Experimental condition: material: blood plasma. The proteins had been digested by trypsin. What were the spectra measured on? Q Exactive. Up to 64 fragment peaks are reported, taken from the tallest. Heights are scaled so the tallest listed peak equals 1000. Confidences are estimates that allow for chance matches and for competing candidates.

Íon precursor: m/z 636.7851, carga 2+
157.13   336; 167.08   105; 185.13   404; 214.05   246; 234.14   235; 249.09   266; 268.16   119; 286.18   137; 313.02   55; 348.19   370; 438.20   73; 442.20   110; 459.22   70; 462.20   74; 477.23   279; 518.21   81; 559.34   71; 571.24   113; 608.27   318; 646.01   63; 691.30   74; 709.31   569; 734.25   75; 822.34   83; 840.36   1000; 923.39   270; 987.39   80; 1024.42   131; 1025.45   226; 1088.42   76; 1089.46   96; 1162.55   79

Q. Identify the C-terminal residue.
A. The residue is lysine (K).

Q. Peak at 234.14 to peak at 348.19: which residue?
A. The residue matching the gap of 114.05 is asparagine (N), residue mass 114.04.

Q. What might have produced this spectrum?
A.
1. IATM(+15.99)MTMENSK: almost certain, 98%

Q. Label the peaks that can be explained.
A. y2 +SK = 234.14, y3 +N = 348.19, y4 +E = 477.23, y5 +M = 608.27, y6 +T = 709.31, y7 +M = 840.36, y8 +M(+15.99) = 987.39, b2 +IA = 185.13, b3 +T = 286.18, y4-H2O = 459.22, y6-H2O = 691.30, y7-H2O = 822.34, y8-CH4SO = 923.39, y10-H2O^2+ = 571.24, b3-H2O = 268.16, a2 = 157.13, int. TM(+15.99) = 249.09

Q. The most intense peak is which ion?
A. Ion y7 is the peak at m/z 840.36: the last 7 residues (MTMENSK), charge 1+.

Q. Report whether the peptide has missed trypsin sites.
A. Missed sites: 0.

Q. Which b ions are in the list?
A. b2 and b3.

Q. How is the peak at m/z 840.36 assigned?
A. The peak at m/z 840.36 is y7: the last 7 residues (MTMENSK), charge 1+.